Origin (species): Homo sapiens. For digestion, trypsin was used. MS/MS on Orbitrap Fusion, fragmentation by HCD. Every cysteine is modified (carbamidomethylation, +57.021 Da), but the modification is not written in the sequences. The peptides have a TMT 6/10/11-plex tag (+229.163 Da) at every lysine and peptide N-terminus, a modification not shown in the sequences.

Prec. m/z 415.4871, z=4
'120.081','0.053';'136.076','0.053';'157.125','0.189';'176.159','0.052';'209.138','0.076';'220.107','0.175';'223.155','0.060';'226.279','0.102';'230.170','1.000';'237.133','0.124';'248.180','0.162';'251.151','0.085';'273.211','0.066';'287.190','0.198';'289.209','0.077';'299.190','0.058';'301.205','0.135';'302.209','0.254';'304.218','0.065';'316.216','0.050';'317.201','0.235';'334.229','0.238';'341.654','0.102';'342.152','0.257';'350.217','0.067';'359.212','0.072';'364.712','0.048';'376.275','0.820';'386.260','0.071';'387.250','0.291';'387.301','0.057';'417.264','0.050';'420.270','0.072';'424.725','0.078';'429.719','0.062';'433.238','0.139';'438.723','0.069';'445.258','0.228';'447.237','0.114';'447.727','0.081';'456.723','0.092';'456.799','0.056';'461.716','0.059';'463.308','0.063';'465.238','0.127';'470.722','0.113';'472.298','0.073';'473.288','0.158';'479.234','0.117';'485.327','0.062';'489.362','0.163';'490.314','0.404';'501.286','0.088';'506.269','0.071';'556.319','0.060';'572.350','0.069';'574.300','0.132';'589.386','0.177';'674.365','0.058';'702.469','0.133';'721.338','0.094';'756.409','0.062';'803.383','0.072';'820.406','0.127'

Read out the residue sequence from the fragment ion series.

Precursor (4+) at m/z 415.4871: neutral mass 1657.919 Da.

y series | from C-terminus | start H2O + H+ (19.018):
y1 376.275: +357.257 = K(+229.16)
y2 490.314: +114.039 = N
y3 589.386: +99.072 = V
y4 702.469: +113.083 = L/I
Gap between the last y ion and the whole peptide (MH+): 956.46 = residues not identified by this step

Series: b; read from: N-terminus; start: a proton (1.007):
b1 317.201: +316.194 = S with the terminal +229.16
b2 445.258: +128.057 = Q
b3 574.300: +129.042 = E
b4 721.338: +147.038 = M(+15.99)
b5 820.406: +99.068 = V

Between the cleavages of b 820.406 and y 702.469, by the precursor mass: 137.06 = H

The matched sequence, SQEM[Oxidation]VHLVNK, has a theoretical mass of 1657.923 Da. The steps do not tell L from I, so the letters chosen there are not shown by the ladders.

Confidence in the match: 0.99
Annotated peaks: 230.170 intact tag, 289.209 a1, 317.201 b1, 350.217 internal-VHL, 376.275 y1, 417.264 a2, 420.270 y5(2+), 445.258 b2, 470.722 b6-NH3(2+), 473.288 y2-NH3, 479.234 b6(2+), 490.314 y2, 574.300 b3, 589.386 y3, 702.469 y4, 721.338 b4, 756.409 b5-CH4SO, 803.383 b5-NH3, 820.406 b5